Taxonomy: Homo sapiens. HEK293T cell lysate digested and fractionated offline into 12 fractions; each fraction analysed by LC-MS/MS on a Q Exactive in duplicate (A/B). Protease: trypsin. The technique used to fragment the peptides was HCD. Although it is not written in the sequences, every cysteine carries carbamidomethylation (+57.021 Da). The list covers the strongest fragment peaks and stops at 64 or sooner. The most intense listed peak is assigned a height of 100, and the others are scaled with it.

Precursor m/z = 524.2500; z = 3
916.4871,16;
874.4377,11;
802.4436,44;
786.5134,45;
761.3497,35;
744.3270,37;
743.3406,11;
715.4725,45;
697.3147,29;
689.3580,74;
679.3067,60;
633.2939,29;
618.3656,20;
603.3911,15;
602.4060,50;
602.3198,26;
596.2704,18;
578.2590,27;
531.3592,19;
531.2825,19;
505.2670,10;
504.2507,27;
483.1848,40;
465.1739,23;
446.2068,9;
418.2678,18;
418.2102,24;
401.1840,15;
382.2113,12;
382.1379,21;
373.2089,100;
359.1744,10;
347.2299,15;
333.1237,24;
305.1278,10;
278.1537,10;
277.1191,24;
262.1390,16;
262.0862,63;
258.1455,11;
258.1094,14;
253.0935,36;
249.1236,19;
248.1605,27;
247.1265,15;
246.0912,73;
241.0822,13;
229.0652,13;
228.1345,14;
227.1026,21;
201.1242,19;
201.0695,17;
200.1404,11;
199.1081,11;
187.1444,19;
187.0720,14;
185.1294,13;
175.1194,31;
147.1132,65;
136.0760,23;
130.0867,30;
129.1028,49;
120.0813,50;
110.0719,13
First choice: DHQ[Deamidated]TITIQEMPEK, 0.90
PTMs: deamidation on Q3; Elemental formula: C66H107N17O25S; Monoisotopic mass: 1569.7345 Da; Error: -4.0 ppm; Bond coverage: 10 of 12; Protein match: DNA replication licensing factor MCM3 (MCM3, P25205); Protein positions: 195-207; Stretches of unproven order: D1-H2, P11-E12
Fragment assignments: 110.0719 (imm. H); 129.1028 (y(1)-H2O); 130.0867 (y(1)-NH3); 147.1132 (y(1)); 253.0935 (b(2)); 258.1455 (y(2)-H2O); 373.2089 (y(3)); 382.1379 (b(3)); 465.1739 (b(4)-H2O); 483.1848 (b(4)); 504.2507 (y(4)); 578.2590 (b(5)-H2O); 596.2704 (b(5)); 633.2939 (y(5)); 679.3067 (b(6)-H2O); 697.3147 (b(6)); 743.3406 (y(6)-H2O); 744.3270 (y(6)-NH3); 761.3497 (y(6)); 874.4377 (y(7))